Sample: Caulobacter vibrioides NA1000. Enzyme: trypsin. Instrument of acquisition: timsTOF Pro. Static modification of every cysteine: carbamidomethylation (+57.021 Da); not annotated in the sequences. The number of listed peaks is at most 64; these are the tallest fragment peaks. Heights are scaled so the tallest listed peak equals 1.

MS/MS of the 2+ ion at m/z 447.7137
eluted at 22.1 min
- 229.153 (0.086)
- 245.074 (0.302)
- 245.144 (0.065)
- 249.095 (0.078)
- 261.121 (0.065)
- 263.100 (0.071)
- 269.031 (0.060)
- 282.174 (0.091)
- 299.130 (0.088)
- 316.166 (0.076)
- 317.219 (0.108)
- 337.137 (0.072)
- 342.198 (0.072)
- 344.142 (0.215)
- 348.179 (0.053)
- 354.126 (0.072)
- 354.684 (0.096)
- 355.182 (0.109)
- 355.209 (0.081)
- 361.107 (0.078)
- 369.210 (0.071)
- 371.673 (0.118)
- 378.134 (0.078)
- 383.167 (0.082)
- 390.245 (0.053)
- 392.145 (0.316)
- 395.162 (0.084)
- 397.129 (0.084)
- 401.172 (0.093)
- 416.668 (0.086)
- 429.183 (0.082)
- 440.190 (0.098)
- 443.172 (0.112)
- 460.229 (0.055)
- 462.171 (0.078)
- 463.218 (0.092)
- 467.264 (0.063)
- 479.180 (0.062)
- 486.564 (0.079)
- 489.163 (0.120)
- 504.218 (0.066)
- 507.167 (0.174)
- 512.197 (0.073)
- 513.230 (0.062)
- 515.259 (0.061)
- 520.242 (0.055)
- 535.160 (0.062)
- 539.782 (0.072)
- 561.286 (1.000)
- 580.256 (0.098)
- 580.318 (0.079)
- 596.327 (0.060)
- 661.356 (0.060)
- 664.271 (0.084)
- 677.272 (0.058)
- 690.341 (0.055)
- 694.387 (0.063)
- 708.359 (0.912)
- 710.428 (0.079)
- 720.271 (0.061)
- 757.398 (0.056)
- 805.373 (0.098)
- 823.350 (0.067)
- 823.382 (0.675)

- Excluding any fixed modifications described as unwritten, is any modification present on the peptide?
  No reportable modification.

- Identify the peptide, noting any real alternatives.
  ADFDEVAK
Match probability: 0.98

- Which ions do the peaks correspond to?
  317.219 is y3, 561.286 is y5, 708.359 is y6, 354.684 is y6(2+), 823.382 is y7, 677.272 is b6, 690.341 is y6-18, 805.373 is y7-18, 392.145 is internal FDE

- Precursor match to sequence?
  The m/z should be 447.7138 in theory, so the error is -0.2 ppm.

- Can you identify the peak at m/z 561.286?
  Peak at m/z 561.286, assigned y5: the last 5 residues (DEVAK), charge 1+.

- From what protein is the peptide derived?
  Translation initiation factor IF-3 (infC, B8H312), residues 147 to 154.

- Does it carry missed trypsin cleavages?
  No site was missed.